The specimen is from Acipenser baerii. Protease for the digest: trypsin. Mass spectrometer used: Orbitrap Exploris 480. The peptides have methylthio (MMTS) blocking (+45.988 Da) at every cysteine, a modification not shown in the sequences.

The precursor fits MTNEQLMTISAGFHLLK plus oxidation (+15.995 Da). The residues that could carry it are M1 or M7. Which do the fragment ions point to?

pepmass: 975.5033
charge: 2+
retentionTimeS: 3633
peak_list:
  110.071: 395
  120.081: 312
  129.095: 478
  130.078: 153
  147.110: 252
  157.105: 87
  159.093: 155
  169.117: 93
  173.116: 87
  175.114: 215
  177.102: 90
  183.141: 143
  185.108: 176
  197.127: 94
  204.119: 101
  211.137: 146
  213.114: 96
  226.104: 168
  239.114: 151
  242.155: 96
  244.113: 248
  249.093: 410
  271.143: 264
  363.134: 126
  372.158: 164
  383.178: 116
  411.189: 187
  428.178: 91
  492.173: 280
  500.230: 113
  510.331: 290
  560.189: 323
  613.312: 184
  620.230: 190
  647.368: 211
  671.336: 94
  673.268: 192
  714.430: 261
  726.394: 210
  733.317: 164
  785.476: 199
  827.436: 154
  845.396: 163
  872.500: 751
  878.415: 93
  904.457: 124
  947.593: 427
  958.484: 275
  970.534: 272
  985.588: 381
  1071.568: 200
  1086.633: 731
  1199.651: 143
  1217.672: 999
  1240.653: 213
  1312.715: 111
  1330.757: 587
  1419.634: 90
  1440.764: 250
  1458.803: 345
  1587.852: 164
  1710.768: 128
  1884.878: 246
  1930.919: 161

b2+ at 249.093, y11+ at 1217.672 and y12+ at 1330.757 will fit M1 but will not fit M7. The modification is placed on M1, which gives M[Oxidation]TNEQLMTISAGFHLLK.

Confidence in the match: 0.99
Interpreted peaks:
- y11+, 1217.672
- y8+, 872.500
- y10+, 1086.633
- y12+, 1330.757
- b2+, 249.093
- immonium H, 110.071
- y9+, 985.588
- y13+, 1458.803
- immonium F, 120.081
- y4+, 510.331
- b4+, 492.173
- y6+, 714.430
- y7+, 785.476
- b5+, 620.230
- y14+, 1587.852
- b6+, 733.317
- y11-H2O+, 1199.651
- b3+, 363.134
- b4-CH4SO+, 428.178